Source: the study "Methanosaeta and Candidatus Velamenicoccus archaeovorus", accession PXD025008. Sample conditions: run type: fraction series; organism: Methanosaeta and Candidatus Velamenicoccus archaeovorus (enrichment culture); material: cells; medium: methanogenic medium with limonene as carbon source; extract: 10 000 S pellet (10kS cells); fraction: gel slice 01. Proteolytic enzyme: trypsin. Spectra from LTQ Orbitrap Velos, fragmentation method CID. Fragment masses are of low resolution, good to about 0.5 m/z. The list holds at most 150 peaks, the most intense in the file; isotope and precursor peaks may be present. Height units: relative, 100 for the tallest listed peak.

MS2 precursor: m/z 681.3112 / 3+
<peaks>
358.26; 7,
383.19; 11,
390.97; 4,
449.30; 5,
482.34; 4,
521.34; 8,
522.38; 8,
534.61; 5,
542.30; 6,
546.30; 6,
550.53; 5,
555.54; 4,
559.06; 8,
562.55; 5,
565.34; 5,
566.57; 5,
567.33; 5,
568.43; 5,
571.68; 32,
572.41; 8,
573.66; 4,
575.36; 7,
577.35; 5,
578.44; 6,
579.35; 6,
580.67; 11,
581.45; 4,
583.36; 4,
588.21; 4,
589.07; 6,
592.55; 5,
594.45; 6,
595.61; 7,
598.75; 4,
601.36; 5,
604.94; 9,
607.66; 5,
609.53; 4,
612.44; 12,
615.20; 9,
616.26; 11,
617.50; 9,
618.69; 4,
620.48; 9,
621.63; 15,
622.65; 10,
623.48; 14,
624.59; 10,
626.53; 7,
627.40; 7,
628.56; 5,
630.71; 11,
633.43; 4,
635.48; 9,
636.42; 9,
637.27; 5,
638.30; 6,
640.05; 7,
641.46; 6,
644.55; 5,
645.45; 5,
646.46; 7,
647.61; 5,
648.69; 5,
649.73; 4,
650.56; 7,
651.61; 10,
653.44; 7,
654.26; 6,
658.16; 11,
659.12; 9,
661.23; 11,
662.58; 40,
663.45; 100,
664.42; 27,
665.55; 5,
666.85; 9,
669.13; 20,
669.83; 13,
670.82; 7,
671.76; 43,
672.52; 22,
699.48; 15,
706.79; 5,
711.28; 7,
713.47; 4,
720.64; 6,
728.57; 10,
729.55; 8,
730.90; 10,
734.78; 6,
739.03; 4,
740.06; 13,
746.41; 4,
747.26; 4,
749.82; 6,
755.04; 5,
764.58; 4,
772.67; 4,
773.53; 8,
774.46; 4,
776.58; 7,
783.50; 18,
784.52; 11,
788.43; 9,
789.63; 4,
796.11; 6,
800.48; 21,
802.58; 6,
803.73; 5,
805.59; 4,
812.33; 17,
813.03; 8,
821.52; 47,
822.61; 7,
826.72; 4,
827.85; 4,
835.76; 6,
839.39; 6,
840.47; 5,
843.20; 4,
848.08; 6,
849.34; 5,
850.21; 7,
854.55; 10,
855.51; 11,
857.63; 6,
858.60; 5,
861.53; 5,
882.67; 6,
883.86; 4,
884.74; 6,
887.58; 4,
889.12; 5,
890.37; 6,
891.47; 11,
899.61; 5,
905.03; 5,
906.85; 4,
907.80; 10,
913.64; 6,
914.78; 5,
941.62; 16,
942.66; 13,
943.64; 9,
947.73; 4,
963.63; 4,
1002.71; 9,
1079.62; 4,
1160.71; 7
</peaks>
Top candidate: ESAIYSIEEGYTSYTSNK, probability 99%
Chemical formula: C89H132N20O35; Theoretical neutral mass: 2040.9164 Da; Precursor error: -2.3 ppm; Backbone bonds with an ion: 9 of 17; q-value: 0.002; Order not fixed by the main ion series: E1-I4, S6-I7, E8-G10, T15-S16, N17-K18
Fragment annotation:
- 663.45: b12-H2O++
- 821.52: y14++
- 800.48: y7
- 783.50: y7-NH3
- 699.48: y6
- 740.06: y13++
- 612.44: y5
- 784.52: y7-NH3 13C
- 891.47: b16++
- 449.30: y4
- 764.58: b7
- 1079.62: b10
- 963.63: y8